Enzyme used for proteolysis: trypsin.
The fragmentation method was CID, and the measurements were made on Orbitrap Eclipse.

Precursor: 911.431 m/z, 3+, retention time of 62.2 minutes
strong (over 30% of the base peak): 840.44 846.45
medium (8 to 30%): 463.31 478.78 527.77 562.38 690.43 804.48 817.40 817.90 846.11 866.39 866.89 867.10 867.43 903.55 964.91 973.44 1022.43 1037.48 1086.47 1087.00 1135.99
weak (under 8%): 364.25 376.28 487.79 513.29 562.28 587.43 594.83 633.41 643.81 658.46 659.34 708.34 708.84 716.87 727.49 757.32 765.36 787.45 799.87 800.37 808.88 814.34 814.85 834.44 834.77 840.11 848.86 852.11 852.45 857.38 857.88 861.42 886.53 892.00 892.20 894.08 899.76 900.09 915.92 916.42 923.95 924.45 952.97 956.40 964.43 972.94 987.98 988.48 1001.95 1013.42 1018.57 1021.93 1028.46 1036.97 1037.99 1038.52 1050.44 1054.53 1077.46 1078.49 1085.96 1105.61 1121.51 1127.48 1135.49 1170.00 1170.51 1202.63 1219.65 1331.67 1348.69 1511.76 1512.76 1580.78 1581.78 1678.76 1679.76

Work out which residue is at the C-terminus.
Lysine (K)

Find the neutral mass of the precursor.
With 1.00728 as the proton mass, (m/z − 1.00728) × 3 = 2731.271 Da.

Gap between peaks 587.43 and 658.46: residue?
The gap amounts to 71.03; the matching residue is alanine (A) at residue mass 71.04.

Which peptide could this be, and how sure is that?
[+229.1629]-K[+229.1629]AS[+79.9663]NDS[+79.9663]YENSDVNGAVSK[+229.1629] (near certain, 99%)

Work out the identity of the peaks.
364.25 = b3-H3PO4²⁺, 376.28 = y1, 463.31 = y2, 478.78 = b5-H3PO4²⁺, 527.77 = b5²⁺, 562.28 = b6-H3PO4²⁺, 562.38 = y3, 587.43 = b1, 633.41 = y4, 643.81 = b7-H3PO4²⁺, 658.46 = b2, 690.43 = y5, 708.34 = b8-H3PO4²⁺, 708.84 = b8-H3PO4²⁺ M+1, 727.49 = b3-H3PO4, 757.32 = b8²⁺, 765.36 = b9-H3PO4²⁺, 787.45 = y6-NH3, 804.48 = y6, 814.34 = b9²⁺, 814.85 = b9²⁺ M+1, 848.86 = b10-H2O²⁺, 866.39 = b11-H3PO4²⁺, 866.89 = b11-H3PO4²⁺ M+1, 886.53 = y7-NH3, 903.55 = y7, 915.92 = b12-H3PO4²⁺, 916.42 = b12-H3PO4²⁺ M+1, 956.40 = b12-NH3²⁺, 964.91 = b12²⁺, 972.94 = b13-H3PO4²⁺, 973.44 = b13-H3PO4²⁺ M+1, 1013.42 = b13-NH3²⁺, 1018.57 = y8, 1021.93 = b13²⁺, 1022.43 = b13²⁺ M+1, 1036.97 = b15-H3PO4²⁺, 1037.48 = b15-H3PO4²⁺ M+1, 1050.44 = b14²⁺, 1054.53 = b5, 1085.96 = b15²⁺, 1105.61 = y9, 1135.49 = b16²⁺, 1135.99 = b16²⁺ M+1, 1170.00 = b17-H2O²⁺, 1170.51 = b17-NH3²⁺, 1202.63 = y10-NH3, 1219.65 = y10, 1331.67 = y11-NH3, 1348.69 = y11, 1511.76 = y12, 1512.76 = y12 M+1, 1580.78 = y13-H3PO4, 1581.78 = y13-H3PO4 M+1, 1678.76 = y13, 1679.76 = y13 M+1

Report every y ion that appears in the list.
y1, y2, y3, y4, y5, y6, y7, y8, y9, y10, y11, y12 and y13.

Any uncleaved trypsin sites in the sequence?
1; cleavage was missed after K1.